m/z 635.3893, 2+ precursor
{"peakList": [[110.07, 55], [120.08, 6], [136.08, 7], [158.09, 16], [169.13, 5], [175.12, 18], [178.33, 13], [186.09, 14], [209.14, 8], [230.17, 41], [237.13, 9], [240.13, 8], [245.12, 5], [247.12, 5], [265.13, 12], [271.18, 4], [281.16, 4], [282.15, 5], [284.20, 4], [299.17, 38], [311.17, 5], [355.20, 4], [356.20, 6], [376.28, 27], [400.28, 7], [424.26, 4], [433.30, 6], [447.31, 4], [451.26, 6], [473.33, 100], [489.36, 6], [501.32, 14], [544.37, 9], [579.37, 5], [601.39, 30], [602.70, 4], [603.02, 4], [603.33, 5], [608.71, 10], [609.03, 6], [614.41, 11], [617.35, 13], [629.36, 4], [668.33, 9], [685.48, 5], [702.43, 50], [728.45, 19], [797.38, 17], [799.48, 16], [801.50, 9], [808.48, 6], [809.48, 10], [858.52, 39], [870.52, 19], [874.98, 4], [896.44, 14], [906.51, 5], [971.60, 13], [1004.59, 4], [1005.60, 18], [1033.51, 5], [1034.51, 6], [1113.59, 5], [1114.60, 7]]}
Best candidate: NALLGVTGAPK(+229.16)
Confidence: confident, 99%
Modified residues: a TMT 6/10/11-plex tag on K11 | Formula: C54[13C]4H101N14[15N]O16 | Monoisotopic mass: 1268.7655 Da | Precursor mass error: -1.2 ppm | Share of listed intensity explained: 48% | Cleavages seen: 9 of 10 | Protein's organism: Homo sapiens | Measured neutral mass: 1268.764 Da | Order not shown by the fragments: N1-A2
Peak annotations: 158.09 -> a2 | 186.09 -> b2 | 230.17 -> tag ion | 271.18 -> a3 | 281.16 -> b3-H2O | 282.15 -> b3-NH3 | 284.20 -> internal LLG | 299.17 -> b3 | 376.28 -> y1 | 473.33 -> y2 | 544.37 -> y3 | 601.39 -> y4 | 702.43 -> y5 | 801.50 -> y6 | 858.52 -> y7 | 971.60 -> y8

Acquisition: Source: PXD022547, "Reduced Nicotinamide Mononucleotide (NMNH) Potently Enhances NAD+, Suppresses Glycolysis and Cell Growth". In terms of species, the sample is from Homo sapiens. Experimental condition: material: cultured cells. Proteins were subjected to digestion with trypsin. Peptides were fragmented with HCD and the spectra were recorded on Orbitrap Fusion Lumos.